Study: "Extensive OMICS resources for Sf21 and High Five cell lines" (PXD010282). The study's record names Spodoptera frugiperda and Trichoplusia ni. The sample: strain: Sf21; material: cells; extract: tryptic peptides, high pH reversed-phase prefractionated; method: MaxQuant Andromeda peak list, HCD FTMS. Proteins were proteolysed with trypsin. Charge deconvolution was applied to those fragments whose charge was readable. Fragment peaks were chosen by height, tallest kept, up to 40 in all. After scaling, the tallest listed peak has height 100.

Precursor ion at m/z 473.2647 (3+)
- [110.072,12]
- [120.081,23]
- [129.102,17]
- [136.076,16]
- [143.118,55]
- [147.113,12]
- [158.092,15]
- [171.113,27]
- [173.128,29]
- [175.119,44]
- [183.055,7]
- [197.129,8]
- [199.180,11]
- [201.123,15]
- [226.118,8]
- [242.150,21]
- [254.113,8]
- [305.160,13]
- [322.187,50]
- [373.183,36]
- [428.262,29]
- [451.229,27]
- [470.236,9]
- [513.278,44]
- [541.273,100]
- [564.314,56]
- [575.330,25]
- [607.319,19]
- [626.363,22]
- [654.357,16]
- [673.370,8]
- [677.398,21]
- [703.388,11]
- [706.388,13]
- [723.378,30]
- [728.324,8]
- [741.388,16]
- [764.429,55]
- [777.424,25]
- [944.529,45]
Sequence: RSEPAISLIEFR
P(correct): 99%
Intensity explained: 62%
Peaks accounted for:
175.119	y1 +R
322.187	y2 +F
451.229	y3 +E
226.118	y3(2+)
564.314	y4 +I
677.398	y5 +L
764.429	y6 +S
373.183	b3 +RSE
470.236	b4 +P
541.273	b5 +A
654.357	b6 +I
741.388	b7 +S
158.092	y1-NH3
305.160	y2-NH3
723.378	b7-H2O
513.278	a5
626.363	a6
173.128	int IS-CO
201.123	int IS
120.081	immonium F